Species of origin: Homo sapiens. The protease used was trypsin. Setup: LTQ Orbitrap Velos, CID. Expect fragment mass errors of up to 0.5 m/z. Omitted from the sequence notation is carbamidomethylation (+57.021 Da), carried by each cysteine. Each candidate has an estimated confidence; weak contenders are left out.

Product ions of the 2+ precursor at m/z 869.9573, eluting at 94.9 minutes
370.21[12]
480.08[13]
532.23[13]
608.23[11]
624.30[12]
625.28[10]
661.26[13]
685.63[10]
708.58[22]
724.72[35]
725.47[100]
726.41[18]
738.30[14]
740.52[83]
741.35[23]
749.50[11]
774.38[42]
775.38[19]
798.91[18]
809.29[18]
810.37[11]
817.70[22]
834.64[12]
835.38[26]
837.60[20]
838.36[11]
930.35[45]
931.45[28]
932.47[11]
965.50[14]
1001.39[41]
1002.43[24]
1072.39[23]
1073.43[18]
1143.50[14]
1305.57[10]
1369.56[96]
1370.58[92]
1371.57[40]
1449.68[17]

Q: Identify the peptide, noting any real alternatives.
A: LQQPEAAAGVLEYAM(ox)K(+4)
Conf.: 0.99

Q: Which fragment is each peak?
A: 370.21: b3, 532.23: y4, 661.26: y5, 738.30: b7, 749.50: y14++, 774.38: y6, 775.38: y6 iso1, 809.29: b8, 810.37: b8 iso1, 930.35: y8, 931.45: y8 iso1, 965.50: b10, 1001.39: y9, 1002.43: y9 iso1, 1072.39: y10, 1073.43: y10 iso1, 1143.50: y11, 1369.56: y13

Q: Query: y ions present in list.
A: y4, y5, y6, y8, y9, y10, y11, y13 and y14.